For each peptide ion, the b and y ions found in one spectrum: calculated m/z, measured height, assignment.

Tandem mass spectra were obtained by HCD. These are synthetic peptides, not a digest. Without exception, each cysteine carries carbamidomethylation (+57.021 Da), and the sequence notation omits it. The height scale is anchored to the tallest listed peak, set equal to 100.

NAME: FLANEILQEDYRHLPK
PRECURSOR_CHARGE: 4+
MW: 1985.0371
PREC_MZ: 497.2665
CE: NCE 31
mass/charge   Relative (%)  ion
=========================================
147.113       10            y1
244.166       73            y2
261.160       17            b2
332.197       6             b3
357.250       5             y3
407.240       14            y6^2
433.567       3             y10^3
446.240       10            b4
464.754       3             y7^2
494.309       2             y4
514.275       4             y12^3
529.275       18            y8^2
575.282       42            b5
593.304       46            y9^2
649.846       100           y10^2
688.366       5             b6
706.388       10            y11^2
770.910       5             y12^2
813.473       6             y6
827.931       2             y13^2
863.450       2             y14^2
928.500       3             y7
929.509       3             b8
1057.542      10            y8
1058.552      4             b9
1185.601      1             y9

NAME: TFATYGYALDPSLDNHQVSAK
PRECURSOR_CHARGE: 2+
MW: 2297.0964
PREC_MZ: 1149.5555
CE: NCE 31
mass/charge   Relative (%)  ion
=========================================
147.113       5             y1
249.123       19            b2
305.182       14            y3
320.160       14            b3
404.250       5             y4
421.208       12            b4
532.309       8             y5
598.307       5             y11^2
669.368       12            y6
783.411       16            y7
804.356       6             b7
898.438       7             y8
1025.497      4             y19^2
1098.554      4             y10
1195.607      100           y11
1310.634      24            y12
1423.718      16            y13
1494.755      16            y14
1657.818      6             y15
1714.839      14            y16

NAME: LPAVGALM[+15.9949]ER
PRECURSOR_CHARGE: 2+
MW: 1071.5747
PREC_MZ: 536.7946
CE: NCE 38
mass/charge   Relative (%)  ion
=========================================
175.119       23            y1
211.144       60            b2
282.181       49            b3
304.162       7             y2
381.250       4             b4
451.197       7             y3
480.253       27            y9^2
509.308       3             b6
564.281       13            y4
635.318       14            y5
692.340       100           y6
791.408       61            y7
862.445       53            y8
959.498       7             y9

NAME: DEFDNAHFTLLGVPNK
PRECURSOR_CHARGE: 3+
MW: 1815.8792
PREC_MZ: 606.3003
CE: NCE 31
mass/charge   Relative (%)  ion
=========================================
147.113       14            y1
245.077       43            b2
261.156       14            y2
358.208       100           y3
415.159       1             b7^2
457.277       5             y4
514.298       29            y5
563.324       8             y10^2
598.843       2             y11^2
627.382       14            y6
713.378       18            y13^2
740.466       6             y7
786.912       69            y14^2
841.514       10            y8
851.433       3             y15^2
988.583       10            y9
1077.427      3             b9
1125.641      5             y10
1190.511      3             b10

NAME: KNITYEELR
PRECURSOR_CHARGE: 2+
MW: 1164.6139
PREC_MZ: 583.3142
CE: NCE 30
mass/charge   Relative (%)  ion
=========================================
175.119       12            y1
243.145       13            b2
288.203       31            y2
356.229       14            b3
417.246       8             y3
457.277       4             b4
546.288       12            y4
620.340       2             b5
709.352       35            y5
749.383       2             b6
810.399       92            y6
878.425       6             b7
923.483       65            y7
991.509       1             b8
1037.526      100           y8